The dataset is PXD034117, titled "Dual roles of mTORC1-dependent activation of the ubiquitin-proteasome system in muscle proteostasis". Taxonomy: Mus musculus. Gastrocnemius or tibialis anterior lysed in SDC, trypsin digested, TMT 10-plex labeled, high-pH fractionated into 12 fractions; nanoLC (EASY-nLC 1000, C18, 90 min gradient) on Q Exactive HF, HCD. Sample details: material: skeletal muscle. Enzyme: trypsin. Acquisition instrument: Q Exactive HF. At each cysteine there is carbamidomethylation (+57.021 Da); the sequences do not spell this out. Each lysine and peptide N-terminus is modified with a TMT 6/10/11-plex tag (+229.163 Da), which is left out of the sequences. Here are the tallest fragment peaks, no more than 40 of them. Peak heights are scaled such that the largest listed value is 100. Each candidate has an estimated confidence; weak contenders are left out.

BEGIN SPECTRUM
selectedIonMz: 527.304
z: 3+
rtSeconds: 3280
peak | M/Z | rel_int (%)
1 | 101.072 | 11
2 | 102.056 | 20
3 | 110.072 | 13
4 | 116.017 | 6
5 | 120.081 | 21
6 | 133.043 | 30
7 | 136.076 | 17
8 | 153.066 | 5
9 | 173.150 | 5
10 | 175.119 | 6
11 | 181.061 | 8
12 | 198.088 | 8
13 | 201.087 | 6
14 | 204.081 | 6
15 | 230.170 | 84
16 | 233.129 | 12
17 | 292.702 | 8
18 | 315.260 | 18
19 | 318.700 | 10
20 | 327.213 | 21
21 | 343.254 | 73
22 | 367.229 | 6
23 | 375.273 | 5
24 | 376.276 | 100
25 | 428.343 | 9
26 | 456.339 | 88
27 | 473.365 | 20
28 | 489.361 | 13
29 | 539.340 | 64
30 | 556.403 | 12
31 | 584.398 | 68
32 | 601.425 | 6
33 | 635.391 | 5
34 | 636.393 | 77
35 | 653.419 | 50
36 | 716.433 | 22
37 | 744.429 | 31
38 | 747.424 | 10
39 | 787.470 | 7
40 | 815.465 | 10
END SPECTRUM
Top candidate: LLQCAEPYK
Conf.: 0.99
Calculated monoisotopic mass: 1578.8845 Da
Backbone bonds with an ion: 8 of 8
Protein match: Periaxin (Prx, O55103)
Organism: Mus musculus
What each peak is: 101.072 immonium Q, 102.056 immonium E, 133.043 immonium C(cam), 136.076 immonium Y, 201.087 internal-AE, 230.170 intact tag, 315.260 a1, 318.700 y3++, 343.254 b1, 376.276 y1, 428.343 a2, 456.339 b2, 539.340 y2, 556.403 a3, 584.398 b3, 636.393 y3, 716.433 a4, 744.429 b4, 747.424 y4-H2O, 787.470 a5, 815.465 b5